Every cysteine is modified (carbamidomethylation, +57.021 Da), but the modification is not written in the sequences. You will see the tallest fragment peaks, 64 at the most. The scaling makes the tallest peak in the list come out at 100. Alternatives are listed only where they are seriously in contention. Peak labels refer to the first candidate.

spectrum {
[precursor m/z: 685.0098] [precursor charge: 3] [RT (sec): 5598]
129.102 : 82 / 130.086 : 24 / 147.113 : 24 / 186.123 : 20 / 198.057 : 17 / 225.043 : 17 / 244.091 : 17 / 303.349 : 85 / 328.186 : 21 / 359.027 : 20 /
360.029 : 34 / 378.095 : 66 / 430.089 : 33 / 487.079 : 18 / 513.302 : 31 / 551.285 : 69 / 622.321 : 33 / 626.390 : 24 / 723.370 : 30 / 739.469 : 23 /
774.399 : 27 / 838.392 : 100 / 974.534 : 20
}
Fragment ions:
129.102  y1-H2O
130.086  y1-NH3
147.113  y1
186.123  b2
328.186  internal DVI
378.095  internal DDM[+15.9949]
513.302  b5
551.285  y5
622.321  y6
626.390  b6
723.370  y7
739.469  b7
774.399  y8-CH4SO
838.392  y8
Top candidate: GKDVILIDDM[+15.9949]VDTAGTM[+15.9949]VK (near certain, 99%)
Modifications: oxidation on M10 and oxidation on M17 | Formula: C86H149N21O32S2 | Monoisotopic mass: 2052.0119 Da | Intensity explained: 69% | Bond coverage: 9 of 18 | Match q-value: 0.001 | Precursor neutral mass: 2052.008 Da | Order not shown by the fragments: G1-K2, D3-I5, D8-V11, G15-V18

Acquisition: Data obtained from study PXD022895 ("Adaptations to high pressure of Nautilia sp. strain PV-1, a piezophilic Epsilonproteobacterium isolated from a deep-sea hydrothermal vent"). The sample originates from Nautilia sp. PV-1. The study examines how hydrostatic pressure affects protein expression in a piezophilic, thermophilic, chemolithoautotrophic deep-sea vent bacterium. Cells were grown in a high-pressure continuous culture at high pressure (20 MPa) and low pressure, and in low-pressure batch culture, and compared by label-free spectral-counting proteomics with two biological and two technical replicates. Sample details: strain: PV-1; material: cells; genome: NZ_CP026530. The peptides come from proteins digested with trypsin. Measurements were performed with Q Exactive HF as the instrument.